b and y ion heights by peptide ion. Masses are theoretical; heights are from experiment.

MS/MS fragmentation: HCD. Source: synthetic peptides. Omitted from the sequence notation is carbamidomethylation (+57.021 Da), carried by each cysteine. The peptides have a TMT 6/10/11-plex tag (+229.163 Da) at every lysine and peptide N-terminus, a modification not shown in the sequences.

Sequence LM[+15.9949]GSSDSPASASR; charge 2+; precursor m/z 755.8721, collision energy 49
675.342 100 y7
175.119 98 y1
343.254 54 b1
588.310 44 y6
333.188 23 y3
262.151 16 y2
420.220 16 y4
877.401 11 y9
790.369 10 y8
1021.454 9 y11
836.402 8 b6
491.257 6 y5
547.311 6 b3
490.290 5 b2
634.343 3 b4
923.434 3 b7
721.375 2 b5
964.433 2 y10
511.231 1 y11++

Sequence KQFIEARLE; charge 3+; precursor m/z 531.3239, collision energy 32
552.845 100 b5++
431.781 30 b3++
358.247 24 b2++
294.218 22 b1++
588.363 19 b6++
617.325 12 y5
148.060 11 y1
261.145 11 y2
730.409 10 y6
877.478 8 y7
1005.536 7 y8
587.428 2 b1

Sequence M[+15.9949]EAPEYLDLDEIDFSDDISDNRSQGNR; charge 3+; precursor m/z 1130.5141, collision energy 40
416.213 100 y7++
573.784 78 y10++
805.861 60 y14++
631.298 50 y11++
561.274 34 y5
175.119 29 y1
803.381 22 b5
984.438 22 y17++
831.418 21 y7
577.285 18 b3
1098.494 18 y19++
506.248 15 b2
966.444 13 b6
346.183 11 y3
474.242 11 y4
517.242 9 y9++
1146.561 8 y10
919.917 7 y16++
377.206 6 b1
1194.555 6 b8
1261.588 6 y11
473.726 5 y8++
732.327 5 y13++
863.375 5 y15++
289.162 4 y2
688.811 3 y12++
1079.528 3 b7
1156.007 3 y20++
1294.081 3 y22++
1407.128 3 y24++
359.191 2 y6++
674.338 2 b4
946.445 2 y8
1041.952 2 y18++
1212.549 2 y21++
1442.647 2 y25++
1610.715 2 y14
717.375 1 y6
1422.666 1 b10

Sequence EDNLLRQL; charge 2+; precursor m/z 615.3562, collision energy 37
701.367 100 b4
485.780 91 b6++
474.240 83 b2
756.473 74 y6
588.283 73 b3
814.451 50 b5
549.809 30 b7++
359.213 24 b1
871.500 22 y7
416.262 13 y3
529.346 10 y4
642.430 9 y5
132.102 8 y1
260.160 8 y2

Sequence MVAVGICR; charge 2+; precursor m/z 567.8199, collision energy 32
687.406 100 b5
774.429 71 y7
175.119 68 y1
800.490 65 b6
361.211 58 b1
531.316 53 b3
675.361 44 y6
630.385 42 b4
460.279 39 b2
960.521 25 b7
505.255 23 y4
604.324 15 y5
335.150 6 y2
448.234 1 y3

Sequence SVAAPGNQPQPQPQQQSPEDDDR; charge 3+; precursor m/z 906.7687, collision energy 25
954.521 100 b8
558.345 85 b4
770.337 77 y13++
657.781 61 y11++
1179.632 60 b10
1314.556 58 y11
1539.667 49 y13
882.893 44 y15++
746.295 35 y6
833.327 30 y7
826.462 21 b7
1404.743 20 b12
487.308 12 b3
961.386 11 y8
290.146 8 y2
1089.444 8 y9
405.173 5 y3
712.419 5 b6
1080.981 5 y19++
175.119 4 y1
1764.778 4 y15
416.271 3 b2
520.200 3 y4

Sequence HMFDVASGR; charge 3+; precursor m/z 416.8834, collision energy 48
367.229 100 b1
175.119 26 y1
390.210 22 y4
498.270 15 b2
319.172 12 y3
489.278 10 y5
184.118 8 b1++
232.140 5 y2
604.305 3 y6
760.365 3 b4
380.686 1 b4++
645.338 1 b3

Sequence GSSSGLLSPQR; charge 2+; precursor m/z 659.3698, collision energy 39
175.119 100 y1
718.393 69 b6
831.477 41 b7
605.309 37 b5
918.509 34 b8
487.262 26 y4
400.230 24 y3
287.192 13 b1
374.224 11 b2
461.256 9 b3
1143.621 8 b10
548.288 7 b4
600.346 7 y5
770.452 7 y7
857.484 7 y8
944.516 6 y9
1031.548 6 y10
713.430 3 y6
303.178 2 y2

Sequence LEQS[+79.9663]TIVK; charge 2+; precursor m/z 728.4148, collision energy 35
376.276 100 y1
472.297 47 b2
343.254 45 b1
475.344 40 y2
689.476 25 y4
600.355 21 b3
588.428 17 y3

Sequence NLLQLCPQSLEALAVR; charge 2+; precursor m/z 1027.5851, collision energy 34
698.440 100 b4
457.297 93 b2
1083.616 91 y10
570.381 90 b3
971.555 86 b6
344.213 75 b1
1243.646 75 y11
811.524 70 b5
1356.730 47 y12
1484.789 47 y13
175.119 44 y1
529.346 38 y5
1597.873 28 y14
345.224 15 y3
458.309 14 y4
1710.957 11 y15
658.388 10 y6
1196.666 9 b8
274.187 7 y2
858.504 7 y8
1525.825 7 b11

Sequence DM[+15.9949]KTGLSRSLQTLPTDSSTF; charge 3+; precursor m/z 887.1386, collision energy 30
953.545 100 b13++
267.134 95 y2
754.325 66 y7
166.086 52 y1
897.003 49 b12++
1110.109 29 b16++
345.197 27 b1
846.479 25 b11++
1197.141 14 b18++
1153.625 12 b17++
782.450 10 b10++
1052.595 8 b15++
354.166 6 y3
682.392 5 b8++
725.908 5 b9++
867.409 5 y8
475.773 4 b4++
560.825 4 b6++
425.249 3 b3++
441.198 3 y4
504.283 3 b5++
604.341 3 b7++
1158.109 3 y19++
1247.665 3 b19++
556.225 1 y5

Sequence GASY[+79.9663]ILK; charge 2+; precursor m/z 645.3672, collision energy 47
376.276 100 y1
445.261 61 b3
287.192 56 b1
489.360 56 y2
358.229 55 b2
688.290 38 b4
801.375 21 b5
602.444 17 y3

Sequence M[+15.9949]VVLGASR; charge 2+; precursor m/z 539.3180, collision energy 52
175.119 100 y1
390.210 20 y4
503.294 18 y5
701.430 17 y7
377.206 15 b1
476.274 13 b2
262.151 12 y2
602.362 12 y6
333.188 7 y3
575.342 7 b3
688.427 2 b4

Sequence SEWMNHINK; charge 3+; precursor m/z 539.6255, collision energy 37
490.319 100 y2
877.408 69 b5
603.403 42 y3
763.365 33 b4
632.324 31 b3
376.276 23 y1
446.245 21 b2
507.737 14 b6++
370.734 10 y4++
740.462 7 y4
1014.466 6 b6
854.505 5 y5
317.202 4 b1
564.279 2 b7++